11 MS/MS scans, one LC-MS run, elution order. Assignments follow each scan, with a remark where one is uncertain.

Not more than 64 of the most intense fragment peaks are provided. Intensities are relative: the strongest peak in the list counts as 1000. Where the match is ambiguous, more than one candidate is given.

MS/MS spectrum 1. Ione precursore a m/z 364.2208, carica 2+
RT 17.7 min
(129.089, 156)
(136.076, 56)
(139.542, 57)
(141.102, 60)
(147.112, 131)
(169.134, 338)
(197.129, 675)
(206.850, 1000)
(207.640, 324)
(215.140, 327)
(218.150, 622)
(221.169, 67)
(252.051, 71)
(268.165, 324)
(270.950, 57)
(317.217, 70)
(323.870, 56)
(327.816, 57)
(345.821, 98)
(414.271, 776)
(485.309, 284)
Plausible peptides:
  ELAPVAK	probable, 95%
Modified residues: none
Calculated monoisotopic mass: 726.4276 Da
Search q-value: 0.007
Source protein: Serine hydroxymethyltransferase (glyA, Q8U039)
Fragment annotation: 414.271 y4, 197.129 internal-PV, 218.150 y2, 169.134 internal-PV-CO, 215.140 a2, 207.640 y4++, 268.165 internal-APV, 485.309 y5, 147.112 y1, 317.217 y3

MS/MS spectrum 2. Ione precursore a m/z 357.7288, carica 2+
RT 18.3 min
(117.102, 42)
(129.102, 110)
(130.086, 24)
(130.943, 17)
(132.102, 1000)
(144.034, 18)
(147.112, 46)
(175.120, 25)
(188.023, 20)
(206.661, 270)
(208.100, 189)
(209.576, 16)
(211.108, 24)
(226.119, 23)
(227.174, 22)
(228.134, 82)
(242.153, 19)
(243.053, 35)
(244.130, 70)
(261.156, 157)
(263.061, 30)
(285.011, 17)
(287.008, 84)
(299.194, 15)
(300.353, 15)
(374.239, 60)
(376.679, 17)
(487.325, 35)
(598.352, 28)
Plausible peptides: unassigned

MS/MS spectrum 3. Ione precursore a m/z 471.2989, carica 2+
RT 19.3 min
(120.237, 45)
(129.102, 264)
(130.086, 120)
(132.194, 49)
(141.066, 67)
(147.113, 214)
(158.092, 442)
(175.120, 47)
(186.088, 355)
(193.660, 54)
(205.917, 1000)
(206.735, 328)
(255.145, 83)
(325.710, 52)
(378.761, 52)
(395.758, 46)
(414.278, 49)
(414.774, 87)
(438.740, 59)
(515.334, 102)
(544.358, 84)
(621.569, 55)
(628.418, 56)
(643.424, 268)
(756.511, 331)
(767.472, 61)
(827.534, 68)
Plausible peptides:
  NALVRAGLK	probable, 95%
Modified residues: none
Calculated monoisotopic mass: 940.5818 Da
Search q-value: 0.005
Source protein: Toprim domain-containing protein (PF1867, Q8TZW0)
Fragment annotation: 158.092 a2, 186.088 b2, 756.511 y7, 643.424 y6, 129.102 y1-H2O, 147.113 y1, 130.086 y1-NH3, 544.358 y5, 378.761 y7++, 414.278 y8++

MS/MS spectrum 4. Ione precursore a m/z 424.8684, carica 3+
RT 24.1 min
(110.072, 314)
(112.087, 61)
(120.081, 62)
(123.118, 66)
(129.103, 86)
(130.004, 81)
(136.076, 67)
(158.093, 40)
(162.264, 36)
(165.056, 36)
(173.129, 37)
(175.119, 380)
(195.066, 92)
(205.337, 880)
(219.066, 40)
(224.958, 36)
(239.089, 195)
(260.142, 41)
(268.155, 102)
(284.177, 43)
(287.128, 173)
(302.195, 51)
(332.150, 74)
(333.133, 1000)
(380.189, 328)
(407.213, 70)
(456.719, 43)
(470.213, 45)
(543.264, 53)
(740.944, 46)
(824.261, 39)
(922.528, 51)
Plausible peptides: unidentified

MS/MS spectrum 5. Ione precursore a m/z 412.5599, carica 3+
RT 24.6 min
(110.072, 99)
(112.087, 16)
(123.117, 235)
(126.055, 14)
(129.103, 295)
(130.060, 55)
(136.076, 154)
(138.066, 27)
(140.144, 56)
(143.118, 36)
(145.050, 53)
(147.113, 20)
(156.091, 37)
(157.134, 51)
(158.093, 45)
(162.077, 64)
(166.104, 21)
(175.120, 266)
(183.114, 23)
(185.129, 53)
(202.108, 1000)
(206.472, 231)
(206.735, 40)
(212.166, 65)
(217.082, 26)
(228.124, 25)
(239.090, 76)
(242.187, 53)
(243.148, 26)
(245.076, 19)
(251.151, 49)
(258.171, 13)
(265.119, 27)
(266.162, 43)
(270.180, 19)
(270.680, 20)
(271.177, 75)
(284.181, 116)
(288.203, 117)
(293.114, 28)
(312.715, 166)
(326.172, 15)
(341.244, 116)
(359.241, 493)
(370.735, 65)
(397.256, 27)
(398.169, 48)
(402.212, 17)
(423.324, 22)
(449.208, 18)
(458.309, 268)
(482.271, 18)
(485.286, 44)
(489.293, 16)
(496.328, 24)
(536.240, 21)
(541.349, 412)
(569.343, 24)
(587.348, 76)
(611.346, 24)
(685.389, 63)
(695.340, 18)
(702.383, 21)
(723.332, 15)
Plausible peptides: none found

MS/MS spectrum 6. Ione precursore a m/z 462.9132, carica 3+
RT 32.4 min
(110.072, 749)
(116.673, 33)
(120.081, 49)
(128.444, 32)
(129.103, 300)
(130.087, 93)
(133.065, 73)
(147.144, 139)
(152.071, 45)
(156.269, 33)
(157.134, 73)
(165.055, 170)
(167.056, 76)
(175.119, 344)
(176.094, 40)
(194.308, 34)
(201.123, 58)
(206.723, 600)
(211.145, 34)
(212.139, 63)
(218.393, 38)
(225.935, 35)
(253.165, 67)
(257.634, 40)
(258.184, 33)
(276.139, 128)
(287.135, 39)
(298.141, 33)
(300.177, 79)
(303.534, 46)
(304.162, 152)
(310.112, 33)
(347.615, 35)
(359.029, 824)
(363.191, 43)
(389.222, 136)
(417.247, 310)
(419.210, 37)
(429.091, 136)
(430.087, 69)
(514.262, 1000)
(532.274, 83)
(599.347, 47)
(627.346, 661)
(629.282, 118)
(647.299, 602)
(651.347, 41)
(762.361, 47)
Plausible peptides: not identified

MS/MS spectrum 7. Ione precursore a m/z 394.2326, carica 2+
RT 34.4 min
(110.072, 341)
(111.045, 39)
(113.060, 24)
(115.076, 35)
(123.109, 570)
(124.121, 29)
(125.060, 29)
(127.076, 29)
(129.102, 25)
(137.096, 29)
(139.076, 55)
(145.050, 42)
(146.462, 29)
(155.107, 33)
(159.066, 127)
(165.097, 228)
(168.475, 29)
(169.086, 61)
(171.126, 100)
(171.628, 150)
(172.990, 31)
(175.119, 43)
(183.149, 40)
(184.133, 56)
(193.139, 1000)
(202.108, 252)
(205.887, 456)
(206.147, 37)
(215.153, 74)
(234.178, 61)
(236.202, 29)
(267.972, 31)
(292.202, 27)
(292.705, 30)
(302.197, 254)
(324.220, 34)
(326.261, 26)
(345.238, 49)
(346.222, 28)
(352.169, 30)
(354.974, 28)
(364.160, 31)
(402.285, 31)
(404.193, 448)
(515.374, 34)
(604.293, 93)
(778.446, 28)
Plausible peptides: unknown

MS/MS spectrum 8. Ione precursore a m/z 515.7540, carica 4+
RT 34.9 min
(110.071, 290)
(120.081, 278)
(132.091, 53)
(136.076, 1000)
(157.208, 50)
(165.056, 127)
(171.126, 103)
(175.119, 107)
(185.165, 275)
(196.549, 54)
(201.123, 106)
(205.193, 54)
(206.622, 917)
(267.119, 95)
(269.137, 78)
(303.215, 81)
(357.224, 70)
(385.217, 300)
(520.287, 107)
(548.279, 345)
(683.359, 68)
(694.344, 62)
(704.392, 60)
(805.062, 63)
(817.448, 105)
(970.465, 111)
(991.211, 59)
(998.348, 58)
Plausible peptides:
  RVEYYLEHFEEFDRK	favoured, 80%
Fragment annotation: 136.076 immonium Y, 548.279 b4, 385.217 b3, 110.071 immonium H, 120.081 b2-NH3++, 970.465 y7, 520.287 a4, 303.215 y2, 357.224 a3, 694.344 y5

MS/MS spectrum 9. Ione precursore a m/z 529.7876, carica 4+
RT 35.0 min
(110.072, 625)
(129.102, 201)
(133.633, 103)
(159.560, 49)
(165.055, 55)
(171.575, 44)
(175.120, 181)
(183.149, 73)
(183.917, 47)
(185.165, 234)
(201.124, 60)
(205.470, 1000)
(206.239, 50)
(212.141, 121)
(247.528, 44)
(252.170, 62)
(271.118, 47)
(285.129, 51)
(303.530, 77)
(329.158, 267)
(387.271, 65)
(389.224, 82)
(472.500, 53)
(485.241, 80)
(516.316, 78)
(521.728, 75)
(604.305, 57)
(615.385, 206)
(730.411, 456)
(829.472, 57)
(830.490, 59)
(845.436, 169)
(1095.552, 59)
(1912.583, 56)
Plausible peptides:
  M(ox)KLPLGHDLEHVDVELVR	probable, 90%
Modified residues: oxidation on M1
Calculated monoisotopic mass: 2115.1147 Da
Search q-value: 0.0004
Source protein: Toprim domain-containing protein (PF1867, Q8TZW0)
Fragment annotation: 110.072 immonium H, 730.411 y6, 615.385 y5, 175.120 y1, 212.141 b2-CH4SO, 389.224 b3, 516.316 y4, 387.271 y3

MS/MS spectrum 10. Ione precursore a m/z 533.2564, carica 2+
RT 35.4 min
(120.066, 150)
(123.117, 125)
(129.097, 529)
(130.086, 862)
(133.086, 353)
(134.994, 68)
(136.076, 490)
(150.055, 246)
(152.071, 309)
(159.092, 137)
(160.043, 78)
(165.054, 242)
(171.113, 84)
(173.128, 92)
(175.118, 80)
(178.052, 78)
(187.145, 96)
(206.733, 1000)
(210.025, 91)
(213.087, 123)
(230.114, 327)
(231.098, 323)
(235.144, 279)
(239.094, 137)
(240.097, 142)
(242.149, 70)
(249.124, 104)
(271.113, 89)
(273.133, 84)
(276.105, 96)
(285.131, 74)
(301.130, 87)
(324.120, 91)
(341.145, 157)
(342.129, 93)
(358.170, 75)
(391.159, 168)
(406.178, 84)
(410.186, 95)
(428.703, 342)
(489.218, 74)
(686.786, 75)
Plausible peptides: none found

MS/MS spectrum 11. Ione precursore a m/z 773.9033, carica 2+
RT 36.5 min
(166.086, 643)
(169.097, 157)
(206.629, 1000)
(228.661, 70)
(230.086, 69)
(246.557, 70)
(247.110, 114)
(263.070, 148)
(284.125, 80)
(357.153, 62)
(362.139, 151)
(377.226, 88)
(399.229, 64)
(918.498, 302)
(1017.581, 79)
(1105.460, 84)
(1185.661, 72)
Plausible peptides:
  VM(ox)DPAVGLGNSIVMK	probable, 90%
Modified residues: oxidation on M2
Calculated monoisotopic mass: 1545.7895 Da
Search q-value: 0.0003
Source protein: Solute-binding protein family 5 domain-containing protein (PF0190, Q8U499)
Fragment annotation: 918.498 y9, 362.139 b3, 247.110 b2, 377.226 y3, 284.125 internal-DPA, 1017.581 y10, 1185.661 y12

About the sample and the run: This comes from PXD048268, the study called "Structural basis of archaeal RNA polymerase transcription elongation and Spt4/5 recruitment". The sample under study is from Pyrococcus furiosus. Structure-function study of archaeal RNA polymerase and Spt4/5 in Pyrococcus furiosus. Affinity purification-mass spectrometry compared His-tagged RNA polymerase (rpoD-tagged strain) pulldowns with a His-tag-only control strain to identify interacting proteins, four replicates each. Recorded for this sample: strain: HisOnly; material: His-tag affinity eluate from cell lysate; genotype: plasmid expressing 6xHis-tag only; treatment: pulldown bait: His-tag only (control); time: 12 hours growth; medium: half-strength SME with yeast extract, peptone, pyruvate; setting: 95 °C, anaerobic. Digestion was done with trypsin. Recorded on Q Exactive HF.